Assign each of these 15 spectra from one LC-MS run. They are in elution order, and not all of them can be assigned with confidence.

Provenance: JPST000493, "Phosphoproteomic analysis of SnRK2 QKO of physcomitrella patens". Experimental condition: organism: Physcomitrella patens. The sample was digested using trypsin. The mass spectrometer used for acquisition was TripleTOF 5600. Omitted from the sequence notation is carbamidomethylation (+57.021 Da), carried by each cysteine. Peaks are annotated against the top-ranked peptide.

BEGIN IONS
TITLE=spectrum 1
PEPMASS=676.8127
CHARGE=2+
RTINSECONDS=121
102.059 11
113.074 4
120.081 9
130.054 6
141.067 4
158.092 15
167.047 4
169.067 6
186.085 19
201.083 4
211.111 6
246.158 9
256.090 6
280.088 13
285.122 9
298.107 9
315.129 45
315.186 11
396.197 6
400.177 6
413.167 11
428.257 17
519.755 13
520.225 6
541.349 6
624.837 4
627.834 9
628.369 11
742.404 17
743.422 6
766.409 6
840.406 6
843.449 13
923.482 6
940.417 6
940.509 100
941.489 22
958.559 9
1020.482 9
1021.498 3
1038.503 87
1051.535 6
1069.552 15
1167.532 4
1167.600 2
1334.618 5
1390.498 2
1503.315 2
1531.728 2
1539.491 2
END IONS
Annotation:
| m/z | ion |
|---|---|
| 246.158 | y2 |
| 840.406 | y7 |
| 1038.503 | y9 |
| 519.755 | y9++ |
| 1167.532 | y10 |
| 186.085 | b2 |
| 315.129 | b3 |
| 428.257 | y4-H3PO4 |
| 541.349 | y5-H3PO4 |
| 628.369 | y6-H3PO4 |
| 940.509 | y9-H3PO4 |
| 1020.482 | y9-H2O |
| 1069.552 | y10-H3PO4 |
| 298.107 | b3-NH3 |
| 158.092 | a2 |
| 627.834 | precursor-H3PO4++ |
First choice: NAEPTNSLLS(ph)AR
Assignment confidence: strong
Monoisotopic mass: 1351.6133 Da
Order taken from the database: N1-A2, P4-T5, N6-S10, A11-R12

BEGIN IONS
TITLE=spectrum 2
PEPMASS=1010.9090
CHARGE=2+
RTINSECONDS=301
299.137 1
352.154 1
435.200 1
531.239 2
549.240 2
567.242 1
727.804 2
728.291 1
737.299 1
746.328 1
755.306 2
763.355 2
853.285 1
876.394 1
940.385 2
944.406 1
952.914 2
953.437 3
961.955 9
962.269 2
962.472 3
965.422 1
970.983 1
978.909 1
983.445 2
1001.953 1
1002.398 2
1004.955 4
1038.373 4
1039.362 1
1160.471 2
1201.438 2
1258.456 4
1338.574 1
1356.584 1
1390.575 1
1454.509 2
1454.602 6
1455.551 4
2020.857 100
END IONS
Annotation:
| m/z | ion |
|---|---|
| 853.285 | y6 |
| 1038.373 | y8 |
| 1201.438 | y9 |
| 1258.456 | y10 |
| 1454.602 | y12 |
| 727.804 | y12++ |
| 352.154 | b3 |
| 567.242 | b5 |
| 763.355 | b7 |
| 983.445 | b9 |
| 435.200 | y3-NH3 |
| 755.306 | y6-H3PO4 |
| 940.385 | y8-H3PO4 |
| 1160.471 | y10-H3PO4 |
| 1356.584 | y12-H3PO4 |
| 1390.575 | y12-CH4SO |
| 549.240 | b5-H2O |
| 746.328 | b7-NH3 |
| 965.422 | b9-H2O |
| 978.909 | precursor-CH4SO++ |
| 1002.398 | precursor-NH3++ |
First choice: SYTTNPVGYGQS(ph)SM(ox)NYR
Assignment confidence: weak
Not ruled out: SYTTNPVGYGQSS(ph)M(ox)NYR, very weak
Localization is not certain.

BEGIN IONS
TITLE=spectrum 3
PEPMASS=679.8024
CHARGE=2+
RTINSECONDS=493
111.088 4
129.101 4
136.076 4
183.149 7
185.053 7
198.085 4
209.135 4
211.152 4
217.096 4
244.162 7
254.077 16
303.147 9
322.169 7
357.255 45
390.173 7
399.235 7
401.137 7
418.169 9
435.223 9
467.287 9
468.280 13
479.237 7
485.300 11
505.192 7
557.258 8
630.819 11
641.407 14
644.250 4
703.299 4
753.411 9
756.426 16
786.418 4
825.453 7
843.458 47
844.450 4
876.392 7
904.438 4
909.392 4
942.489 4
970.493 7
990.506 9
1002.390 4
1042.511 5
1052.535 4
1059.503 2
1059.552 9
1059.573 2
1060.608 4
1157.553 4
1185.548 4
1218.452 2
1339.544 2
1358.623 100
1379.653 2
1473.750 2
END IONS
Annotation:
| m/z | ion |
|---|---|
| 357.255 | y3 |
| 485.300 | y4 |
| 641.407 | y6 |
| 756.426 | y7 |
| 843.458 | y8 |
| 990.506 | y9 |
| 129.101 | y1-H2O |
| 468.280 | y4-NH3 |
| 825.453 | y8-H2O |
| 1059.552 | y10-H3PO4 |
| 185.053 | b2-NH3 |
| 418.169 | b4-H3PO4 |
| 630.819 | precursor-H3PO4++ |
First choice: SNS(ph)FSDGVQPLK
Assignment confidence: strong
Not ruled out: S(ph)NSFSDGVQPLK, very weak
Localization is not certain.
Monoisotopic mass: 1357.5915 Da
Order taken from the database: S1-S3, G7-V8, P10-K12

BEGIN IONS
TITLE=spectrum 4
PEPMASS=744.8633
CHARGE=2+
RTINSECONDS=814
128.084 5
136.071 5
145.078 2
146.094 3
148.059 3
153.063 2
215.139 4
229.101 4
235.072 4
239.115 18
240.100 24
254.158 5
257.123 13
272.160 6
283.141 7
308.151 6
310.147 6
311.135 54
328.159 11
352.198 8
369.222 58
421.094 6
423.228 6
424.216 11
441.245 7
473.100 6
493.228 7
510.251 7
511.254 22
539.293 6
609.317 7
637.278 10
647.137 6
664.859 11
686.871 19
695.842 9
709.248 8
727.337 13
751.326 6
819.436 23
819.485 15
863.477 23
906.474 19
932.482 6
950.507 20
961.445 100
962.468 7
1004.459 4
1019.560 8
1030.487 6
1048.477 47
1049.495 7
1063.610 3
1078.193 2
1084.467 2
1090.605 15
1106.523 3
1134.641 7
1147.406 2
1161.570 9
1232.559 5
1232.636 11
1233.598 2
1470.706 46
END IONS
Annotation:
| m/z | ion |
|---|---|
| 369.222 | y3 |
| 637.278 | y5 |
| 961.445 | y8 |
| 1048.477 | y9 |
| 1161.570 | y10 |
| 257.123 | b2 |
| 328.159 | b3 |
| 441.245 | b4 |
| 254.158 | y2-H2O |
| 352.198 | y3-NH3 |
| 539.293 | y5-H3PO4 |
| 863.477 | y8-H3PO4 |
| 950.507 | y9-H3PO4 |
| 1134.641 | y11-H3PO4 |
| 239.115 | b2-H2O |
| 240.100 | b2-NH3 |
| 310.147 | b3-H2O |
| 311.135 | b3-NH3 |
| 423.228 | b4-H2O |
| 424.216 | b4-NH3 |
| 511.254 | b5-NH3 |
| 272.160 | internal-ALS |
First choice: QQALSPLNTS(ph)PPR
Assignment confidence: strong
Not ruled out: QQALSPLNT(ph)SPPR, very weak
Localization is not certain.
Monoisotopic mass: 1487.7134 Da
Order taken from the database: P6-N8, T9-S10, P11-R13

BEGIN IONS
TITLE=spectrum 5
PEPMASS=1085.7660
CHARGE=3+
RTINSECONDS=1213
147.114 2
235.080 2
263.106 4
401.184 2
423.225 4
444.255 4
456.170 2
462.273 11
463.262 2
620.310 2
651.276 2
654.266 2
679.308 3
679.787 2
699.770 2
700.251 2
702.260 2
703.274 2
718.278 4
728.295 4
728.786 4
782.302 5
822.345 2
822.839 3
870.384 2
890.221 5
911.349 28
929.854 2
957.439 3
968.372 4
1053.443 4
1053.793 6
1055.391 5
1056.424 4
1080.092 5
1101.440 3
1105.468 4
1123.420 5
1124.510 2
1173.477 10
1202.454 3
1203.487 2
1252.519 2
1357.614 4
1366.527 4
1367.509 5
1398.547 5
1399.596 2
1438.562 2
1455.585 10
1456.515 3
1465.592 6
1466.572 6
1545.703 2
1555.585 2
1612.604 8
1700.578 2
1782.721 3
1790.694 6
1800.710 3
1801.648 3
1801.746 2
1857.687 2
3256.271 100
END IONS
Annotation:
| m/z | ion |
|---|---|
| 147.114 | y1 |
| 423.225 | y3 |
| 718.278 | y5 |
| 968.372 | y7 |
| 1055.391 | y8 |
| 1202.454 | y9 |
| 1398.547 | y11 |
| 1455.585 | y12 |
| 728.295 | y12++ |
| 822.345 | y14++ |
| 1790.694 | y15 |
| 782.302 | b7 |
| 911.349 | b8 |
| 456.170 | b8++ |
| 1123.420 | b10 |
| 1366.527 | b12 |
| 1465.592 | b13 |
| 1612.604 | b14 |
| 1800.710 | b16 |
| 1857.687 | b17 |
| 620.310 | y5-H3PO4 |
| 870.384 | y7-H3PO4 |
| 957.439 | y8-H3PO4 |
| 1357.614 | y12-H3PO4 |
| 1438.562 | y12-NH3 |
| 679.308 | y12-H3PO4++ |
| 1545.703 | y14-H3PO4 |
| 1252.519 | y22-H3PO4++ |
| 1782.721 | b16-H2O |
| 1080.092 | precursor-NH3+++ |
| 401.184 | internal-GPVM(ox) |
| 822.839 | y14++ isotope |
First choice: HASENDQEPDQDVM(ox)STGPVM(ox)SSYS(ph)QEFK
Assignment confidence: very strong
Monoisotopic mass: 3254.2693 Da
Order taken from the database: H1-Q7, P9-D10, Q11-D12, S15-T16, P18-V19, S22-Y23, S24-Q25, E26-F27

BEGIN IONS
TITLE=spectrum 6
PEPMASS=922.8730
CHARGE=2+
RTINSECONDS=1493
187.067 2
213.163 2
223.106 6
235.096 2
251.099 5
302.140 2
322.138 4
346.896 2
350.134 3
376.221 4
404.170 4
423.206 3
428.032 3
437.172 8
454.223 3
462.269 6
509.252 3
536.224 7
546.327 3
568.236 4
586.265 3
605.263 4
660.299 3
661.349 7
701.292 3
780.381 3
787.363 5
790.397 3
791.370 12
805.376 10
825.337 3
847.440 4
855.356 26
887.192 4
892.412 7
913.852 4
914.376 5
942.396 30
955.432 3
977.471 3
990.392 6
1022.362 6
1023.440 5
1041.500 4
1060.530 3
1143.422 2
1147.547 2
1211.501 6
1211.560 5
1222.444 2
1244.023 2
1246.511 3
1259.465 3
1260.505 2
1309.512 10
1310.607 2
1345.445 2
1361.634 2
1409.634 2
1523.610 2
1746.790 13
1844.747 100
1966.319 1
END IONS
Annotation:
| m/z | ion |
|---|---|
| 423.206 | y3 |
| 586.265 | y4 |
| 701.292 | y5 |
| 855.356 | y7 |
| 1022.362 | y8 |
| 1309.512 | y11 |
| 251.099 | b2 |
| 322.138 | b3 |
| 437.172 | b4 |
| 990.392 | b9 |
| 1259.465 | b12 |
| 1523.610 | b14 |
| 791.370 | y7-CH4SO |
| 1023.440 | y9-H3PO4 |
| 1211.560 | y11-H3PO4 |
| 1310.607 | y12-H3PO4 |
| 605.263 | b6-H2O |
| 805.376 | b8-H2O |
| 892.412 | b9-H3PO4 |
| 223.106 | a2 |
| 913.852 | precursor-H2O++ |
| 914.376 | precursor-NH3++ |
| 1844.747 | precursor |
| 350.134 | internal-YAD |
First choice: SYADVSTVS(ph)PGDYTM(ox)R
Assignment confidence: weak
Not ruled out: SYADVS(ph)TVSPGDYTM(ox)R, very weak; SYADVST(ph)VSPGDYTM(ox)R, very weak
Localization is not certain.

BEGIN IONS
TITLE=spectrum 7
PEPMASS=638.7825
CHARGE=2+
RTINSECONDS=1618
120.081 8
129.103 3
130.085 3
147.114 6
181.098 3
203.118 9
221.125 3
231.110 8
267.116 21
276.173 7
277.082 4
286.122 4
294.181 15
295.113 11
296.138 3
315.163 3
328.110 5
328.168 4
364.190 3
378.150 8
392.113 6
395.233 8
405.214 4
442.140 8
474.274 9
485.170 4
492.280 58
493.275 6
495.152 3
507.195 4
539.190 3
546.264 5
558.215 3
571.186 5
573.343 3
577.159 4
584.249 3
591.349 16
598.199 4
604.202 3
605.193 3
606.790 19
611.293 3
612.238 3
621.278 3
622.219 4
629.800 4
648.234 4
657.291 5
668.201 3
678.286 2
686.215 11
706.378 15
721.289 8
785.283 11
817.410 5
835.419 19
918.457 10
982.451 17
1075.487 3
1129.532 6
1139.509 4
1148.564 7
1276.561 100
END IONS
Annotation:
| m/z | ion |
|---|---|
| 147.114 | y1 |
| 294.181 | y2 |
| 395.233 | y3 |
| 492.280 | y4 |
| 591.349 | y5 |
| 706.378 | y6 |
| 835.419 | y7 |
| 982.451 | y8 |
| 1129.532 | y9 |
| 295.113 | b2 |
| 442.140 | b3 |
| 571.186 | b4 |
| 686.215 | b5 |
| 785.283 | b6 |
| 129.103 | y1-H2O |
| 130.085 | y1-NH3 |
| 474.274 | y4-H2O |
| 573.343 | y5-H2O |
| 817.410 | y7-H2O |
| 918.457 | y8-CH4SO |
| 378.150 | b3-CH4SO |
| 622.219 | b5-CH4SO |
| 668.201 | b5-H2O |
| 721.289 | b6-CH4SO |
| 267.116 | a2 |
| 1276.561 | precursor |
| 392.113 | internal-M(ox)ED |
| 120.081 | imm. F |
First choice: M(ox)FM(ox)EDVPTFK
Assignment confidence: very strong
Monoisotopic mass: 1275.5515 Da
Order taken from the database: none

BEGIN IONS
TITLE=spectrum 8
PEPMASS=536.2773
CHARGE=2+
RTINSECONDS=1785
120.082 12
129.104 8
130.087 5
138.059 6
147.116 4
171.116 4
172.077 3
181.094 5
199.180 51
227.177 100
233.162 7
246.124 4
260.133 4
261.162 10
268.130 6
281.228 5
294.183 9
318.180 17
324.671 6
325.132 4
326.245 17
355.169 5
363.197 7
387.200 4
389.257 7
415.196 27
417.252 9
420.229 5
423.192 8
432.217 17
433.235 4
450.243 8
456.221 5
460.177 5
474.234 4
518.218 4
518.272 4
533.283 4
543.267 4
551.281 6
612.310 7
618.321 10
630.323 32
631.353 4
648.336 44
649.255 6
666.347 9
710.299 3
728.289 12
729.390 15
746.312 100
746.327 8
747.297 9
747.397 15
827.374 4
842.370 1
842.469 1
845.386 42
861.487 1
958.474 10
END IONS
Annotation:
| m/z | ion |
|---|---|
| 294.183 | y2 |
| 649.255 | y5 |
| 325.132 | y5++ |
| 746.312 | y6 |
| 845.386 | y7 |
| 423.192 | y7++ |
| 958.474 | y8 |
| 227.177 | b2 |
| 326.245 | b3 |
| 129.104 | y1-H2O |
| 130.087 | y1-NH3 |
| 363.197 | y3-H3PO4 |
| 450.243 | y4-H3PO4 |
| 551.281 | y5-H3PO4 |
| 648.336 | y6-H3PO4 |
| 728.289 | y6-H2O |
| 324.671 | y6-H3PO4++ |
| 747.397 | y7-H3PO4 |
| 827.374 | y7-H2O |
| 199.180 | a2 |
| 120.082 | imm. F |
First choice: ILVPTSS(ph)FK
Assignment confidence: weak
Not ruled out: ILVPTS(ph)SFK, very weak; ILVPT(ph)SSFK, very weak
Localization is not certain.

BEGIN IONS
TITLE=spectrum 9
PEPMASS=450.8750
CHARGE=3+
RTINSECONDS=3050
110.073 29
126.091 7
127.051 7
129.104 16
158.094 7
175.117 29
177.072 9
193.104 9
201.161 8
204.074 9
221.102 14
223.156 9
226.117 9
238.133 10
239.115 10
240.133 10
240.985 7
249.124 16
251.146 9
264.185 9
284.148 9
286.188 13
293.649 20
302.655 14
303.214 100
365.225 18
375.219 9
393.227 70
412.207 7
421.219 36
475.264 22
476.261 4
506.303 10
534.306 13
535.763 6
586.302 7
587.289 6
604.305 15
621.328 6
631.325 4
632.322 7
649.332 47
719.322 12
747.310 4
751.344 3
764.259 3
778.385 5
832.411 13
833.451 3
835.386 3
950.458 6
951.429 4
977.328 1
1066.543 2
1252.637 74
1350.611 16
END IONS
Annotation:
| m/z | ion |
|---|---|
| 175.117 | y1 |
| 303.214 | y2 |
| 475.264 | y4 |
| 238.133 | y4++ |
| 604.305 | y5 |
| 302.655 | y5++ |
| 719.322 | y6 |
| 832.411 | y7 |
| 535.763 | y9++ |
| 747.310 | b6 |
| 158.094 | y1-NH3 |
| 286.188 | y2-NH3 |
| 586.302 | y5-H2O |
| 587.289 | y5-NH3 |
| 293.649 | y5-H2O++ |
| 421.219 | b4-H3PO4 |
| 534.306 | b5-H3PO4 |
| 649.332 | b6-H3PO4 |
| 778.385 | b7-H3PO4 |
| 835.386 | b8-H3PO4 |
| 221.102 | internal-TH-H2O |
| 239.115 | internal-TH |
| 110.073 | imm. H |
First choice: S(ph)LTHIDEGDKR
Assignment confidence: very strong
Monoisotopic mass: 1349.5977 Da
Order taken from the database: S1-L2, T3-H4, G8-D9

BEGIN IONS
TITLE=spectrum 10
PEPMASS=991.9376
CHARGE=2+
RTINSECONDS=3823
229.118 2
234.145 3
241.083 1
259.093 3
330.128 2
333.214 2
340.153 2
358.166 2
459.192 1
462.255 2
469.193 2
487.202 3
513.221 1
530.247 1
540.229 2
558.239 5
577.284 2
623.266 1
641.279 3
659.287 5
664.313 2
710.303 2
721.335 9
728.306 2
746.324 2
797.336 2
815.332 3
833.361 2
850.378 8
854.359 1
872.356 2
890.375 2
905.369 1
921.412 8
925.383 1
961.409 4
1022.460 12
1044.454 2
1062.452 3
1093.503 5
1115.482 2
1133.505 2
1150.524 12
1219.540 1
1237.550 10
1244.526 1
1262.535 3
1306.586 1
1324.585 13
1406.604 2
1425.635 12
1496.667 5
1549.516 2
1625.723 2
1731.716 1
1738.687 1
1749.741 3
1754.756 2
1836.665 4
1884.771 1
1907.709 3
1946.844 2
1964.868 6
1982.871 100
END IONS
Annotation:
| m/z | ion |
|---|---|
| 234.145 | y2 |
| 333.214 | y3 |
| 462.255 | y4 |
| 577.284 | y5 |
| 664.313 | y6 |
| 721.335 | y7 |
| 850.378 | y8 |
| 921.412 | y9 |
| 1022.460 | y10 |
| 1093.503 | y11 |
| 1150.524 | y12 |
| 1237.550 | y13 |
| 1324.585 | y14 |
| 1425.635 | y15 |
| 1496.667 | y16 |
| 1625.723 | y17 |
| 1754.756 | y18 |
| 229.118 | b2 |
| 358.166 | b3 |
| 487.202 | b4 |
| 558.239 | b5 |
| 659.287 | b6 |
| 746.324 | b7 |
| 833.361 | b8 |
| 890.375 | b9 |
| 961.409 | b10 |
| 1062.452 | b11 |
| 1133.505 | b12 |
| 1262.535 | b13 |
| 1406.604 | b15 |
| 1749.741 | b18 |
| 1219.540 | y13-H2O |
| 1306.586 | y14-H2O |
| 340.153 | b3-H2O |
| 469.193 | b4-H2O |
| 540.229 | b5-H2O |
| 641.279 | b6-H2O |
| 728.306 | b7-H2O |
| 815.332 | b8-H2O |
| 872.356 | b9-H2O |
| 1044.454 | b11-H2O |
| 1115.482 | b12-H2O |
| 1244.526 | b13-H2O |
| 1731.716 | b18-H2O |
| 530.247 | a5 |
| 1982.871 | precursor |
| 241.083 | internal-EE-H2O |
| 259.093 | internal-EE |
| 330.128 | internal-EEA |
First choice: EVEEATSSGATAEGSDEVSK
Assignment confidence: very strong
Monoisotopic mass: 1981.8600 Da
Order taken from the database: E1-V2, S19-K20

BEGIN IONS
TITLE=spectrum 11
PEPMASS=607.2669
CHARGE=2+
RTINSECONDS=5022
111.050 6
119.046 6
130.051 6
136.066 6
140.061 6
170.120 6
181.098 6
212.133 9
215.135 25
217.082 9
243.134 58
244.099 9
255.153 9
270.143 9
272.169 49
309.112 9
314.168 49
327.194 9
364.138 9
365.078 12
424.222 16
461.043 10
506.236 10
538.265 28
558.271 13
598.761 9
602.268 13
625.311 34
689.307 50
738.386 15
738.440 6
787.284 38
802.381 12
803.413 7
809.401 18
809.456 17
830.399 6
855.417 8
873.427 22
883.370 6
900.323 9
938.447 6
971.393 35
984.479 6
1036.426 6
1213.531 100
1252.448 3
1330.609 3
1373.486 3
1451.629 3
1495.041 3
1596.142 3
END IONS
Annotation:
| m/z | ion |
|---|---|
| 272.169 | y2 |
| 787.284 | y6 |
| 971.393 | y8 |
| 243.134 | b2 |
| 314.168 | b3 |
| 602.268 | y5-H3PO4 |
| 689.307 | y6-H3PO4 |
| 802.381 | y7-H3PO4 |
| 873.427 | y8-H3PO4 |
| 215.135 | a2 |
| 558.271 | precursor-H3PO4++ |
First choice: LEALSNS(ph)M(ox)PR
Assignment confidence: weak
Not ruled out: LEALS(ph)NSM(ox)PR, weak
Localization is not certain.

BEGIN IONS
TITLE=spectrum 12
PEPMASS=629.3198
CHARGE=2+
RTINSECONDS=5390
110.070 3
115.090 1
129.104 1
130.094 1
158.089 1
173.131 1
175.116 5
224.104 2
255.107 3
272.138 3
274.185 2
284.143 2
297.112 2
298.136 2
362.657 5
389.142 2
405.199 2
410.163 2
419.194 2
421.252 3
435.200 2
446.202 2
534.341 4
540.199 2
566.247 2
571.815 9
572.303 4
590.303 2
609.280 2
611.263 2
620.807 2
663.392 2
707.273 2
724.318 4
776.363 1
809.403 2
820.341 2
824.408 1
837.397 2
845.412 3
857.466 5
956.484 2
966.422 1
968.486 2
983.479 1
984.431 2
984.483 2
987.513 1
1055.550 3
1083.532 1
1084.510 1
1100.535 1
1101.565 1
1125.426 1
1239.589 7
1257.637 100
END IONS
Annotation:
| m/z | ion |
|---|---|
| 175.116 | y1 |
| 274.185 | y2 |
| 421.252 | y3 |
| 534.341 | y4 |
| 663.392 | y5 |
| 857.466 | y7 |
| 571.815 | y9++ |
| 272.138 | b2 |
| 298.136 | b5++ |
| 724.318 | b6 |
| 362.657 | b6++ |
| 837.397 | b7 |
| 419.194 | b7++ |
| 1083.532 | b9 |
| 158.089 | y1-NH3 |
| 968.486 | y8-H2O |
| 255.107 | b2-NH3 |
| 707.273 | b6-NH3 |
| 620.807 | precursor-NH3++ |
| 1257.637 | precursor |
| 110.070 | imm. H |
First choice: DREGHELFVR
Assignment confidence: very strong
Monoisotopic mass: 1256.6262 Da
Order taken from the database: G4-H5

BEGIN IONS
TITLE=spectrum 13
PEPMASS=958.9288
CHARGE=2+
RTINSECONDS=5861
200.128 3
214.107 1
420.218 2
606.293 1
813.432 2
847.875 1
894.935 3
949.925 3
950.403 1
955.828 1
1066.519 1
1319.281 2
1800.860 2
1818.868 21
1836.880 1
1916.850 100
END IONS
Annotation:
| m/z | ion |
|---|---|
| 420.218 | y4 |
| 606.293 | y6 |
| 813.432 | b8 |
| 1066.519 | b11-H3PO4 |
| 949.925 | precursor-H2O++ |
| 950.403 | precursor-NH3++ |
| 1916.850 | precursor |
First choice: VAVNESGRPS(ph)SFGETSGR
Assignment confidence: very weak
Not ruled out: VAVNESGRPSS(ph)FGETSGR, very weak
Localization is not certain.

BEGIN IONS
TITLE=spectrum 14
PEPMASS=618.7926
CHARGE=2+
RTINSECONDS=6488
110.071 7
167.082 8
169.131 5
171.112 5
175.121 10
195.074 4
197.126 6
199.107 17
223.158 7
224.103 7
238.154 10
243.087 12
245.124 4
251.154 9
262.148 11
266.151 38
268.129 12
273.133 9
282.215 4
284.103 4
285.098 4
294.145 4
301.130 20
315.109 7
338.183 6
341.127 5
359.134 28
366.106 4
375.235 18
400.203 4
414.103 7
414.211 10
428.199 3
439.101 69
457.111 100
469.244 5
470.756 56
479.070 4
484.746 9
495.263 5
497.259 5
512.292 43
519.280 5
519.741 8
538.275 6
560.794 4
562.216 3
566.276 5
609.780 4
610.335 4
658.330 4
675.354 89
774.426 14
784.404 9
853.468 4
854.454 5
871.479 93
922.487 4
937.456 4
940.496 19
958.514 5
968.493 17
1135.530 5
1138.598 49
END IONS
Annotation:
| m/z | ion |
|---|---|
| 175.121 | y1 |
| 262.148 | y2 |
| 375.235 | y3 |
| 512.292 | y4 |
| 675.354 | y5 |
| 338.183 | y5++ |
| 774.426 | y6 |
| 871.479 | y7 |
| 519.741 | y8++ |
| 1135.530 | y9 |
| 199.107 | b2 |
| 366.106 | b3 |
| 245.124 | y2-NH3 |
| 495.263 | y4-NH3 |
| 658.330 | y5-NH3 |
| 853.468 | y7-H2O |
| 854.454 | y7-NH3 |
| 940.496 | y8-H3PO4 |
| 470.756 | y8-H3PO4++ |
| 519.280 | y9-H3PO4++ |
| 268.129 | b3-H3PO4 |
| 171.112 | a2 |
| 609.780 | precursor-H2O++ |
| 273.133 | internal-YH-CO |
| 301.130 | internal-YH |
| 414.211 | internal-YHL |
| 610.335 | internal-PVYHL |
| 110.071 | imm. H |
First choice: TPS(ph)PVYHLSR
Assignment confidence: very strong
Monoisotopic mass: 1235.5700 Da
Order taken from the database: none

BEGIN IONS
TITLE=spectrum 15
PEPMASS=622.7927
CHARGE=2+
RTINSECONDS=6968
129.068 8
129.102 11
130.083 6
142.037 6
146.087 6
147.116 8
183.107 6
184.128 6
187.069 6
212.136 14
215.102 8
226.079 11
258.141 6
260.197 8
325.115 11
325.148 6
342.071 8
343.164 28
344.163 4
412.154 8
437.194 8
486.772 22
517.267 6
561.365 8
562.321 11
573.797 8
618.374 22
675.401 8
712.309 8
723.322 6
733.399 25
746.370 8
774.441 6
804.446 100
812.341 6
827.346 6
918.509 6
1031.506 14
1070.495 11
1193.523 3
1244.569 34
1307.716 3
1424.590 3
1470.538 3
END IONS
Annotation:
| m/z | ion |
|---|---|
| 260.197 | y2 |
| 561.365 | y5 |
| 618.374 | y6 |
| 733.399 | y7 |
| 804.446 | y8 |
| 1070.495 | y10 |
| 342.071 | b3 |
| 129.102 | y1-H2O |
| 486.772 | y10-H3PO4++ |
| 343.164 | b4-H3PO4 |
| 573.797 | precursor-H3PO4++ |
| 1244.569 | precursor |
First choice: SSS(ph)VADGSTLLK
Assignment confidence: moderate
Not ruled out: SS(ph)SVADGSTLLK, very weak; S(ph)SSVADGSTLLK, very weak
Localization is not certain.